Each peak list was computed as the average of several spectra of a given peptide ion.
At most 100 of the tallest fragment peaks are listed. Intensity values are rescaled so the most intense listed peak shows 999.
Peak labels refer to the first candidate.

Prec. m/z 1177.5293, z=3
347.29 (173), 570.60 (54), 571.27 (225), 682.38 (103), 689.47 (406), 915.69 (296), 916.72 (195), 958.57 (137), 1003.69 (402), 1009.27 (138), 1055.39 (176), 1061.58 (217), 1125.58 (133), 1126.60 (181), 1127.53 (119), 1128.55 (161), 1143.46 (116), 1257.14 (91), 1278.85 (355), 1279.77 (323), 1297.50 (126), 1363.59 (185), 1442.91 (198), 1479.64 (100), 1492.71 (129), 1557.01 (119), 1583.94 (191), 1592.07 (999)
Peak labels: y3 at 347.29, y6 at 689.47, y8 at 915.69, y11 at 1278.85, y22++ at 1363.59, y19-H3PO4++ at 1128.55, y21-H3PO4++ at 1257.14, y26-H2O+++ at 1055.39, b26-H2O++ at 1583.94, y21-H2O++ or y21-NH3++ at 1297.50, y8 isotope at 916.72, y11 isotope at 1279.77
Best match: YSVPTQEDEEES(ph)DTRENYIYSILNDIISK - 40%; or YSVPTQEDEEESDTRENYIYS(ph)ILNDIISK - 20%; or YSVPTQEDEEESDT(ph)RENYIYSILNDIISK - 20%
These differ only in where the modification sits.

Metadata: Organism(s): Plasmodium falciparum. Ion dissociation was performed by CID. Low-resolution MS/MS; allow 0.5 m/z on fragment masses.